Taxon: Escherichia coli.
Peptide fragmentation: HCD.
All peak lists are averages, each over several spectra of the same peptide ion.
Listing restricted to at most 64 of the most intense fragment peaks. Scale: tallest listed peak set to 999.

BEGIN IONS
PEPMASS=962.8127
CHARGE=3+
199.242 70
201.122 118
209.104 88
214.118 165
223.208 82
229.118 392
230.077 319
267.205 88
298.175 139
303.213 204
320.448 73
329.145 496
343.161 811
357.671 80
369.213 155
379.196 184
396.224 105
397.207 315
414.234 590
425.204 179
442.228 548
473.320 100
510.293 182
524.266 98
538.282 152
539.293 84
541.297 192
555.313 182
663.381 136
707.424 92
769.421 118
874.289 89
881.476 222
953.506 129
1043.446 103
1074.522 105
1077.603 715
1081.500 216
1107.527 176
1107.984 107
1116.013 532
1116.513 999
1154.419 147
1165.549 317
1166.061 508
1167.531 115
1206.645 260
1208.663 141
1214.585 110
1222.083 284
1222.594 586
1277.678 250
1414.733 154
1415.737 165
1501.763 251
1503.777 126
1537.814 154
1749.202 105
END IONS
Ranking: {"IDNVLVCPNSNCISHAEPVSSSFAVRK": "99%"}
Elemental formula: C123H200N36O40S2
Protein match: Aspartate carbamoyltransferase regulatory chain (pyrI, P0A7F3)
Fragment matches: [(303.213, "y2 +RK"), (473.320, "y4 +AV"), (707.424, "y6 +SF"), (881.476, "y8 +SS"), (1077.603, "y10 +PV"), (1206.645, "y11 +E"), (1277.678, "y12 +A"), (1414.733, "y13 +H"), (1501.763, "y14 +S"), (229.118, "b2 +ID"), (343.161, "b3 +N"), (442.228, "b4 +V"), (555.313, "b5 +L"), (1214.585, "y23-NH3++"), (425.204, "b4-NH3"), (538.282, "b5-NH3"), (1081.500, "b21-H2O++"), (201.122, "a2"), (414.234, "a4"), (329.145, "int DNV"), (397.207, "int AEPV"), (539.293, "b5-NH3 iso1"), (1415.737, "y13 iso1")]